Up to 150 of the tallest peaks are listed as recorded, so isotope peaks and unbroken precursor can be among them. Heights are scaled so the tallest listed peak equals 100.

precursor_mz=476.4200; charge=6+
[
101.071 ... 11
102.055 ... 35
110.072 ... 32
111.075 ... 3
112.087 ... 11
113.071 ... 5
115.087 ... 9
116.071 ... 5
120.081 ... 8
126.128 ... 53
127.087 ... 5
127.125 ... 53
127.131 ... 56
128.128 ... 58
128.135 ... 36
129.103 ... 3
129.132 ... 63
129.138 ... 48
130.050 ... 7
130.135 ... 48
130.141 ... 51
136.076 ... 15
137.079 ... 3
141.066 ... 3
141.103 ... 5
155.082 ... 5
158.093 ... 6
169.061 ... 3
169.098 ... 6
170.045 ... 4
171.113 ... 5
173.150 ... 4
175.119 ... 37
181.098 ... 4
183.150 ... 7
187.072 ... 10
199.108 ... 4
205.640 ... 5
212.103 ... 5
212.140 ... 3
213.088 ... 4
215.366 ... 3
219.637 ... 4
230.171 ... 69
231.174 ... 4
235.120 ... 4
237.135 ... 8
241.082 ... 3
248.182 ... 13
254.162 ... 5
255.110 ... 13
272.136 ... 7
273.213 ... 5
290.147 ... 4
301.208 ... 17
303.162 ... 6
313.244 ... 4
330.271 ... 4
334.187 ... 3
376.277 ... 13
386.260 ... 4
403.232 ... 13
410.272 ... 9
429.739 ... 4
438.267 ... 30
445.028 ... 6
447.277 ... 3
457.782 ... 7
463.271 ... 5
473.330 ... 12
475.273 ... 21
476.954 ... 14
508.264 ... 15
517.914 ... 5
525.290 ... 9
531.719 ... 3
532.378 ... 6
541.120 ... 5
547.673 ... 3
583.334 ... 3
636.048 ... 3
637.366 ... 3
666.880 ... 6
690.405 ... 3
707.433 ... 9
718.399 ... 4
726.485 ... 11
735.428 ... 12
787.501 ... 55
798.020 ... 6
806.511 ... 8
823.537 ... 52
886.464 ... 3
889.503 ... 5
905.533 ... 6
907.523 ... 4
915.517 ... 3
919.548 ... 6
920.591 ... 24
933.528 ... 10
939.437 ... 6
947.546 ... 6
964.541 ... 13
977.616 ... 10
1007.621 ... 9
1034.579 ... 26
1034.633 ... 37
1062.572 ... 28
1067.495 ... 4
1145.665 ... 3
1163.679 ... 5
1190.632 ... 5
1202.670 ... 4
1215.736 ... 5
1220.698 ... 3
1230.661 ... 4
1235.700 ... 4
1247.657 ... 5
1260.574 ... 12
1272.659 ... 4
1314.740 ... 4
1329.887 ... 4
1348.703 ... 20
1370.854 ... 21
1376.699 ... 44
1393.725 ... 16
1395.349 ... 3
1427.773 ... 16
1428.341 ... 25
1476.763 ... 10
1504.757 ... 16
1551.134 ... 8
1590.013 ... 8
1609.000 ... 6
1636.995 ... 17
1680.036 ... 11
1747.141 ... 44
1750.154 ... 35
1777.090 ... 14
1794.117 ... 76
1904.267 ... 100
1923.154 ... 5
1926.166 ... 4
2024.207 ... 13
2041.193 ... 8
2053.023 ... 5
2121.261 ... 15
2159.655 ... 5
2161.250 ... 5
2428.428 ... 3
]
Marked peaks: 376.277 -> y1 +K[+229.1629]; 473.330 -> y2 +P; 726.485 -> y4 +PR; 823.537 -> y5 +P; 920.591 -> y6 +P; 977.616 -> y7 +G; 1034.633 -> y8 +G; 1163.679 -> y9 +E; 1220.698 -> y10 +G; 301.208 -> b1 +[+229.1629]-A; 438.267 -> b2 +H; 219.637 -> b2++; 964.541 -> b6; 1190.632 -> b8 +PE; 1247.657 -> b9 +G; 1376.699 -> b10 +E; 1504.757 -> b11 +Q; 806.511 -> y5-NH3; 1145.665 -> y9-H2O; 273.213 -> a1; 410.272 -> a2; 1348.703 -> a10; 1476.763 -> a11; 212.103 -> int(GGP); 101.071 -> imm Q; 102.055 -> imm E; 110.072 -> imm H; 112.087 -> imm R-NH3; 230.171 -> whole tag; 126.128 -> tag reporter; 127.125 -> tag reporter; 127.131 -> tag reporter; 128.128 -> tag reporter; 128.135 -> tag reporter; 129.132 -> tag reporter; 129.138 -> tag reporter; 130.135 -> tag reporter; 130.141 -> tag reporter; 111.075 -> imm H iso1; 231.174 -> whole tag iso1
Rank 1: [+229.1629]-AHPC[+57.0215]LRPEGEQEGEGGPPPRPK[+229.1629] - very strong, 99%
Elemental formula: C117[13C]8H199N35[15N]2O37S | Calculated mass: 2852.4757 Da | Precursor mass error: +0.2 ppm | Backbone bonds with an ion: 16 of 21 | Taxon: Homo sapiens | Stretches of unproven order: P3-R6, P7-E8, P19-R20

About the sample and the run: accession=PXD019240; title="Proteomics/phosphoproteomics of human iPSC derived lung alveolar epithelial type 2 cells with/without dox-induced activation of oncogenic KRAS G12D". Species sampled: Homo sapiens. Conditions of this sample: strain: iPSC line with NKX2-1 GFP and SFTPC tdTomato reporters; material: iPSC-derived alveolar epithelial type 2 cells; genotype: doxycycline-inducible KRAS G12D in AAVS1; extract: whole proteome; tmt mix: doxycycline vs vehicle. Proteolysis: trypsin. Acquired on Q Exactive HF-X. Note that fragments of known charge are reported as if singly charged.